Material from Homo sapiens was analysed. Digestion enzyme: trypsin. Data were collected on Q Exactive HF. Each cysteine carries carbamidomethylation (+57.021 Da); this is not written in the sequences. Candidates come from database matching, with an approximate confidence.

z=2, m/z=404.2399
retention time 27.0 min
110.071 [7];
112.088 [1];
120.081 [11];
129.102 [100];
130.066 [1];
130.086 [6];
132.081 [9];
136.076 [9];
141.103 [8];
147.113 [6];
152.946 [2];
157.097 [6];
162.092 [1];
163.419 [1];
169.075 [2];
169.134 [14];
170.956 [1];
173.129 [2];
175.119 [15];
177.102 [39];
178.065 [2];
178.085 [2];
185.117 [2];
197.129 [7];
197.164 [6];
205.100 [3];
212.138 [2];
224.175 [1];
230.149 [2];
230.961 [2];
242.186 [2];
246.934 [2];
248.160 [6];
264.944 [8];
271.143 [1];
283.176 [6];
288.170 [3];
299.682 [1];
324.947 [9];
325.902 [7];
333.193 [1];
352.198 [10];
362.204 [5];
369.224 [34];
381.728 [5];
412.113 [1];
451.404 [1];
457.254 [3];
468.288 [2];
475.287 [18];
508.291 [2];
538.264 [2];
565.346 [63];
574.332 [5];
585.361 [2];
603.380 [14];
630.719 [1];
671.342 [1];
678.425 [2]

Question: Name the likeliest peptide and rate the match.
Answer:
* GFKIQSK	strong

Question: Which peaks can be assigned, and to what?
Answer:
ion	m/z
y(1)	147.11
y(3)	362.20
y(4)	475.29
y(5)	603.38
b(2)	205.10
b(3)	333.19
b(5)	574.33
y(1)-H2O	129.10
y(1)-NH3	130.09
a(2)	177.10
imm F	120.08

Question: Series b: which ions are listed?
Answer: b2, b3 and b5.

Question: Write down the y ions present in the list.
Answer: y1, y3, y4 and y5.